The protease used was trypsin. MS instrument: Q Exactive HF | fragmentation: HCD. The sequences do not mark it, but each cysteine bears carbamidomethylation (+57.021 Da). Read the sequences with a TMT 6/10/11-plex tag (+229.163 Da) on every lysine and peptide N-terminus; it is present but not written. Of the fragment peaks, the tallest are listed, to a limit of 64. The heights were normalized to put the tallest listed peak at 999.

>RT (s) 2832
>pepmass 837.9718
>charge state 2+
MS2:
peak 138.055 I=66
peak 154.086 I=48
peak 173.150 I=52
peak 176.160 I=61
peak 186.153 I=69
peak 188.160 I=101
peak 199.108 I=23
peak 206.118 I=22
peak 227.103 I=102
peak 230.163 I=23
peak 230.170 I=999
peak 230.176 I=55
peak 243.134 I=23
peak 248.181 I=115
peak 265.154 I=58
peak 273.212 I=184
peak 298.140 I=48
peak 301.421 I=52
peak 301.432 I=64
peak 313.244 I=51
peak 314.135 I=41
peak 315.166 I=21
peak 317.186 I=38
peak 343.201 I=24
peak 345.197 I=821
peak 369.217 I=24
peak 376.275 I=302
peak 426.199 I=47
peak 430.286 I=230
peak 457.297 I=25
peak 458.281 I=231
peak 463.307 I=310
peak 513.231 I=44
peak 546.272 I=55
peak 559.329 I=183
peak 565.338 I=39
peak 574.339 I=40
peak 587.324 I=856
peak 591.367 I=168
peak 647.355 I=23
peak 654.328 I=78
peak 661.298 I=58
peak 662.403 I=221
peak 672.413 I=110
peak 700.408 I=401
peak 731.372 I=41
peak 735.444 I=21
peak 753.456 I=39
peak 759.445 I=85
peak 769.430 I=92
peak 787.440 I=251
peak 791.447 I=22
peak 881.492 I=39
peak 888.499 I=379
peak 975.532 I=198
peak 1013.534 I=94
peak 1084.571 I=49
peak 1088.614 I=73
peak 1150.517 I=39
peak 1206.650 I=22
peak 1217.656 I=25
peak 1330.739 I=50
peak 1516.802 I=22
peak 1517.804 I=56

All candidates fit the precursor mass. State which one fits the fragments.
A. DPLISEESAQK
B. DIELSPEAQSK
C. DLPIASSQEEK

B

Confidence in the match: 99%
Peak assignments:
376.275  y1
463.307  y2
591.367  y3
662.403  y4
791.447  y5
888.499  y6
975.532  y7
1088.614  y8
1217.656  y9
1330.739  y10
345.197  b1
458.281  b2
587.324  b3
700.408  b4
787.440  b5
1013.534  b7
1084.571  b8
574.339  y3-NH3
769.430  b5-H2O
430.286  a2
559.329  a3
672.413  a4
759.445  a5
199.108  int(PE-CO)
227.103  int(PE)
243.134  int(IE)
298.140  int(PEA)
314.135  int(SPE)
426.199  int(PEAQ)
513.231  int(PEAQS)
230.170  intact tag